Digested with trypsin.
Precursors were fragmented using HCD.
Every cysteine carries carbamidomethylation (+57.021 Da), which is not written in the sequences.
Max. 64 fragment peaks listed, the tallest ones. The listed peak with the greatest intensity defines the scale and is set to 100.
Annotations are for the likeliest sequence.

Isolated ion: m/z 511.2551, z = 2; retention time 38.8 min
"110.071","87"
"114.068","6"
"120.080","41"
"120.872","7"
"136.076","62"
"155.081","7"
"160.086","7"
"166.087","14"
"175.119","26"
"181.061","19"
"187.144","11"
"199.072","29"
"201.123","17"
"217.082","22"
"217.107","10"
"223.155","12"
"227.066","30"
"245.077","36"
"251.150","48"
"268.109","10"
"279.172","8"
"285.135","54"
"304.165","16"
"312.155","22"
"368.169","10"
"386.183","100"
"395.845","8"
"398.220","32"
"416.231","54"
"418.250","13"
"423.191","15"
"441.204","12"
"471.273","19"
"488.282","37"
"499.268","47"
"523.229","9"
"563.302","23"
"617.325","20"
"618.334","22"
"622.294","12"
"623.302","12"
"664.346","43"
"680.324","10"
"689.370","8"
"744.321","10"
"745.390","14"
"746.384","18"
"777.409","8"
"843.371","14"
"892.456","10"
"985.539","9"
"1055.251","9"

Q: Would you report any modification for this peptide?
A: Modifications to report: none.

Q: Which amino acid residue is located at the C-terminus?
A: F (phenylalanine).

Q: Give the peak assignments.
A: 166.087 -> y1 | 279.172 -> y2 | 416.231 -> y3 | 563.302 -> y4 | 664.346 -> y5 | 892.456 -> y7 | 245.077 -> b2 | 398.220 -> y3-18 | 227.066 -> b2-18 | 441.204 -> b4-18 | 217.082 -> a2 | 368.169 -> TFH-18 internal | 386.183 -> TFH internal | 499.268 -> ITFH internal | 110.071 -> immonium H | 120.080 -> immonium F

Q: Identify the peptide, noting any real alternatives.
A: EDITFHLF - firm

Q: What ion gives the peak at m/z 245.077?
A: The ion observed at m/z 245.077 is b2. It represents the first 2 residues (ED), charge 1+.